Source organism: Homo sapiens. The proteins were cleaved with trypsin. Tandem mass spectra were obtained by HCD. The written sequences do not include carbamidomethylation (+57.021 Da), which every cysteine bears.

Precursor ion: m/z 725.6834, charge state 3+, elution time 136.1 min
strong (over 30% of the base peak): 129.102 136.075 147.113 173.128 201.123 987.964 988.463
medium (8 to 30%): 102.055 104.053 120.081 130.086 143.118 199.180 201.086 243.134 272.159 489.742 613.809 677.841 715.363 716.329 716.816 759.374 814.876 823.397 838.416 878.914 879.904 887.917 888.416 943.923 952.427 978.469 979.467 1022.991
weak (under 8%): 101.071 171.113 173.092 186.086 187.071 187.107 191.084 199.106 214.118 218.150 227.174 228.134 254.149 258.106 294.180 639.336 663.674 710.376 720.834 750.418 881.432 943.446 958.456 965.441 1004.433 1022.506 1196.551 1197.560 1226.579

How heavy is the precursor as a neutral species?
Multiplying (m/z − 1.00728) by 3 gives a neutral mass of 2174.028 Da.

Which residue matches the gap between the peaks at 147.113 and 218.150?
That is a gap of 71.037, so it matches alanine (A) (residue mass 71.037).

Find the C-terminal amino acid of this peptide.
Lysine [K].

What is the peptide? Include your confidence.
SLAEEQYQDFEARYVQAK (0.99)

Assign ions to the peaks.
* 101.071 = Q immonium
* 102.055 = E immonium
* 120.081 = F immonium
* 129.102 = y1-18
* 130.086 = y1-17
* 136.075 = Y immonium
* 147.113 = y1
* 173.092 = AE-28 internal
* 173.128 = a2
* 201.086 = AE internal
* 201.123 = b2
* 218.150 = y2
* 228.134 = VQ internal
* 254.149 = b3-18
* 258.106 = EQ internal
* 272.159 = b3
* 613.809 = y10^2
* 677.841 = y11^2
* 759.374 = y12^2
* 814.876 = y13-17^2
* 823.397 = y13^2
* 878.914 = y14-18^2
* 887.917 = y14^2
* 888.416 = y14^2 isotope
* 943.446 = y15-18^2
* 943.923 = y15-17^2
* 952.427 = y15^2
* 987.964 = y16^2
* 988.463 = y16^2 isotope

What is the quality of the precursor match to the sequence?
Taking 725.6833 as the calculated m/z, the error equals +0.2 ppm.